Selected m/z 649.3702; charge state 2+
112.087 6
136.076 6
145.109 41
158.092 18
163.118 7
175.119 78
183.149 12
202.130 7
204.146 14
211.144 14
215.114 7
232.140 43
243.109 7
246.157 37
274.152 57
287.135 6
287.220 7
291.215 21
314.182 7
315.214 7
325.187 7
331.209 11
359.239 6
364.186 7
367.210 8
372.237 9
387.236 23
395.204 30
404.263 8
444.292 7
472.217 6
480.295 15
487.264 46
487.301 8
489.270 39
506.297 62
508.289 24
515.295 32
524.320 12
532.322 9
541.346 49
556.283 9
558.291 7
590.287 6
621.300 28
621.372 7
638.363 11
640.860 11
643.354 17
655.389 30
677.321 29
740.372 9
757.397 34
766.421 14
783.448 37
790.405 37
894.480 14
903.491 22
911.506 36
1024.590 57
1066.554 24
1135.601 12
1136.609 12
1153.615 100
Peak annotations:
y(1) +R: 175.119
y(2) +G: 232.140
y(3) +V: 331.209
y(4) +L: 444.292
y(5) +P: 541.346
y(6) +N: 655.389
y(7) +Q: 783.448
y(8) +Q: 911.506
y(9) +L: 1024.590
b(1) +[+144.1021]-E: 274.152
b(2) +L: 387.236
b(3) +Q: 515.295
b(4) +Q: 643.354
b(5) +N: 757.397
y(1)-NH3: 158.092
y(2)-NH3: 215.114
y(3)-NH3: 314.182
y(5)-NH3: 524.320
y(6)-NH3: 638.363
y(7)-NH3: 766.421
y(8)-NH3: 894.480
b(5)-NH3: 740.372
a(1): 246.157
a(2): 359.239
a(3): 487.301
p-NH3++: 640.860
internal PL-CO: 183.149
internal PL: 211.144
internal QN: 243.109
internal NPL: 325.187
R-NH3 immonium: 112.087
whole tag: 145.109
Best match: [+144.1021]-ELQQNPLVGR (99%)
Modified residues: an iTRAQ 4-plex tag on the N-terminus
Monoisotopic mass: 1296.7272 Da
Mass error: -1.0 ppm
Matched intensity: 54%
Bond coverage: 9 of 9
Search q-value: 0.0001
Source protein: Calcineurin subunit B type 2 (Ppp3r2, Q63811)
Cleavage: one end was not made by the enzyme

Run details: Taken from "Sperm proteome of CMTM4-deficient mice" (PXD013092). Taxonomy: Mus musculus. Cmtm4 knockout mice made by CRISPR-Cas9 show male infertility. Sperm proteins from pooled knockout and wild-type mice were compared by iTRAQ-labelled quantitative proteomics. Sample conditions: material: sperm; itraq mix: Cmtm4 knockout and wild type. Enzyme: trypsin. Run on Q Exactive.